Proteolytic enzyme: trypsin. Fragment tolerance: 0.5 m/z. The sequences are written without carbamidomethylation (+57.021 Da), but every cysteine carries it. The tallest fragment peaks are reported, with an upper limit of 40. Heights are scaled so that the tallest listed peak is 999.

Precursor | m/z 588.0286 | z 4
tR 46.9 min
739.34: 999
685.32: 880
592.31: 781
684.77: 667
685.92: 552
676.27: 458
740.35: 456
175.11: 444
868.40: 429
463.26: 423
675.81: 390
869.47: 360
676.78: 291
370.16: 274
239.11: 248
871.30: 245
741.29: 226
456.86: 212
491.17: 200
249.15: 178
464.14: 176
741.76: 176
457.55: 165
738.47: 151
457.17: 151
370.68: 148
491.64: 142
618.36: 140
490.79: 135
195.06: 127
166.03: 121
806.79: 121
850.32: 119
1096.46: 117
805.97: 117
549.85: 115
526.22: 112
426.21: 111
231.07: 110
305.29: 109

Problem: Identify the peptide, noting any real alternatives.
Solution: HTEKIYAHSGEDIEFECKR
Match confidence: almost certain, 99%

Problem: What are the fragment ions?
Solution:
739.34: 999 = y5
685.32: 880 = ?
592.31: 781 = y4
684.77: 667 = b12 2+
685.92: 552 = ?
676.27: 458 = ?
740.35: 456 = y5 13C
175.11: 444 = y1
868.40: 429 = y6
463.26: 423 = y3
675.81: 390 = b12-H2O 2+
869.47: 360 = ?
676.78: 291 = ?
370.16: 274 = ?
239.11: 248 = b2
871.30: 245 = ?
741.29: 226 = ?
456.86: 212 = ?
491.17: 200 = ?
249.15: 178 = ?
464.14: 176 = y3 13C
741.76: 176 = b13 2+
457.55: 165 = ?
738.47: 151 = ?
457.17: 151 = b12 3+ or y11 3+
370.68: 148 = y5 2+
491.64: 142 = ?
618.36: 140 = b11-H2O 2+
490.79: 135 = b8 2+
195.06: 127 = ?
166.03: 121 = ?
806.79: 121 = ?
850.32: 119 = y6-H2O
1096.46: 117 = y8
805.97: 117 = b14 2+
549.85: 115 = ?
526.22: 112 = ?
426.21: 111 = ?
231.07: 110 = ?
305.29: 109 = b5 2+

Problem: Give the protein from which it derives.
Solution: BC026782 protein (Cfhr2, Q8R0I8), residues 465 to 483.

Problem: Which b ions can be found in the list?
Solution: b2, b5, b8, b12, b13 and b14.

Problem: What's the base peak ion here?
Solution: Assignment for m/z 739.34: y5, i.e. the last 5 residues (FECKR), charge 1+.